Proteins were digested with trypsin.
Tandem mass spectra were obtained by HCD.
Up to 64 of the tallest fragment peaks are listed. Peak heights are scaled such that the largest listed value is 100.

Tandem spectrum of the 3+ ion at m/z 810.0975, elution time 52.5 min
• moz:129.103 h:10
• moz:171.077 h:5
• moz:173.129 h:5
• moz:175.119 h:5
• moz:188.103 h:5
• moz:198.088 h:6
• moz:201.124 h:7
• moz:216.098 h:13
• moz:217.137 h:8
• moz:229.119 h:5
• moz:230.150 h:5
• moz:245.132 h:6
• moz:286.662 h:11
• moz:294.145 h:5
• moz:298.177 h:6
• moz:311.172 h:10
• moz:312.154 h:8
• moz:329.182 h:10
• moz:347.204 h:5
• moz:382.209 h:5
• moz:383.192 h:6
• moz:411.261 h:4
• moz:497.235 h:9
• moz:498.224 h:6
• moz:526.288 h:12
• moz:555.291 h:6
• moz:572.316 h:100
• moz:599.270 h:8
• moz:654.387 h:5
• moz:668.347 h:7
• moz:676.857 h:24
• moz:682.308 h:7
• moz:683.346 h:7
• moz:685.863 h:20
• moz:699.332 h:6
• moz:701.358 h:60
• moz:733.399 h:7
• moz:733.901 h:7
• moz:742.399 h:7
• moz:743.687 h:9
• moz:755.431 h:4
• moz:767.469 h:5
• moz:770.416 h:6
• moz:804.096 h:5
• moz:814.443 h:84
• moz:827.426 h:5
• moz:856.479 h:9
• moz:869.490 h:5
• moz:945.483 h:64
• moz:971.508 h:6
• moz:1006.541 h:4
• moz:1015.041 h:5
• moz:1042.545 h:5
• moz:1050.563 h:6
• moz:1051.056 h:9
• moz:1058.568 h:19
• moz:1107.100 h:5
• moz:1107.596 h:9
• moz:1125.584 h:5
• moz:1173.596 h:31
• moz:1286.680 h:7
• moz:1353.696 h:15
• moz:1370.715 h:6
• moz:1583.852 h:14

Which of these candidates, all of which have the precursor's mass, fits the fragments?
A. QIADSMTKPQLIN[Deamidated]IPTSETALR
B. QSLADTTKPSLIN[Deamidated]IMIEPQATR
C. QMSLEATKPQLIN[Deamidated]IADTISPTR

B, QSLADTTKPSLIN[Deamidated]IMIEPQATR. Matched ions (b and y): 2 for A, 20 for B and 2 for C.

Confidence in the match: 99%
Matched peaks: 173.129 is int SL-CO | 175.119 is y1 | 188.103 is a2 | 198.088 is b2-H2O | 201.124 is int SL | 216.098 is b2 | 217.137 is int IM-CO | 229.119 is int IN[Deamidated] | 230.150 is int TK | 245.132 is int IM | 286.662 is y5^2+ | 298.177 is int PSL | 311.172 is b3-H2O | 312.154 is b3-NH3 | 329.182 is b3 | 347.204 is y3 | 382.209 is b4-H2O | 383.192 is b4-NH3 | 411.261 is int PSLI | 497.235 is b5-H2O | 498.224 is b5-NH3 | 526.288 is int PSLIN[Deamidated] | 555.291 is y5-NH3 | 572.316 is y5 | 599.270 is b6-NH3 | 676.857 is b13-H2O^2+ | 683.346 is y6-H2O | 685.863 is b13^2+ | 699.332 is b7-H2O | 701.358 is y6 | 733.399 is b14-H2O^2+ | 733.901 is b14-H2O^2+ isotope | 742.399 is b14^2+ | 804.096 is parent-H2O^3+ | 814.443 is y7 | 827.426 is b8-H2O | 856.479 is y15^2+ | 945.483 is y8 | 1015.041 is y18^2+ | 1050.563 is y19^2+ | 1051.056 is y19^2+ isotope | 1058.568 is y9 | 1107.100 is y20^2+ | 1107.596 is y20^2+ isotope | 1125.584 is b11-NH3 | 1173.596 is y10 | 1286.680 is y11 | 1353.696 is b13-NH3 | 1370.715 is b13 | 1583.852 is y14